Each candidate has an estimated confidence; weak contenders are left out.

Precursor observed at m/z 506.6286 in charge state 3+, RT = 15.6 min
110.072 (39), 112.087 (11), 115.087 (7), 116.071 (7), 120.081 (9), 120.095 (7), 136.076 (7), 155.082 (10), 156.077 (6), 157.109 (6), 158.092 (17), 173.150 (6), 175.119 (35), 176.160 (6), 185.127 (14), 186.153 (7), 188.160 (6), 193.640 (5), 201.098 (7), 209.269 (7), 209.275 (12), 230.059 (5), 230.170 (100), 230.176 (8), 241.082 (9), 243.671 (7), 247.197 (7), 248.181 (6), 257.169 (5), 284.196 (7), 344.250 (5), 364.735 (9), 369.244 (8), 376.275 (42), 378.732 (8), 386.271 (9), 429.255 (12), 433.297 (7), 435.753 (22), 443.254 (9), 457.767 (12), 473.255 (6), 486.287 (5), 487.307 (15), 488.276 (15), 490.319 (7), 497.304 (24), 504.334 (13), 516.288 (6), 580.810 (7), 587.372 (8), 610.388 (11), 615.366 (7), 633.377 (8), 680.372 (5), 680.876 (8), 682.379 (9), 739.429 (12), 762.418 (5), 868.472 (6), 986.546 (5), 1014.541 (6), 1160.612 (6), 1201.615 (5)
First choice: [+229.1629]-RQLEEEQK[+229.1629]
Conf.: near certain
Elemental formula: C59[13C]8H114N16[15N]2O21 | Calculated monoisotopic mass: 1516.8615 Da | Mass error: +1.6 ppm | Bonds covered: 5 of 7 | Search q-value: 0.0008 | Species: Homo sapiens | Residues the ladder does not order: Q2-E4
Matched peaks: 230.17 [cleaved tag], 376.28 [y1], 497.30 [b2-NH3], 487.31 [y2-NH3], 504.33 [y2], 739.43 [b4-NH3], 112.09 [immonium R-NH3], 610.39 [b3-NH3], 386.27 [b1], 443.25 [b5 2+], 633.38 [y3], 378.73 [b4 2+], 615.37 [y3-H2O], 1014.54 [b6], 868.47 [b5-NH3], 986.55 [a6], 762.42 [y4], 193.64 [b1 2+]

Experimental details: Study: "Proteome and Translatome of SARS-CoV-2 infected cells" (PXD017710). Derived from Homo sapiens. Methanol/chloroform precipitation, urea lysis, LysC/trypsin digestion, C18 SepPak desalting, TMT labelling, pooling, high-pH reversed-phase fractionation (8 fractions); Q Exactive HF. Sample conditions: run type: fraction series; material: cells; fraction: 1. Digestion was done with trypsin. Which instrument and fragmentation? Q Exactive HF and HCD.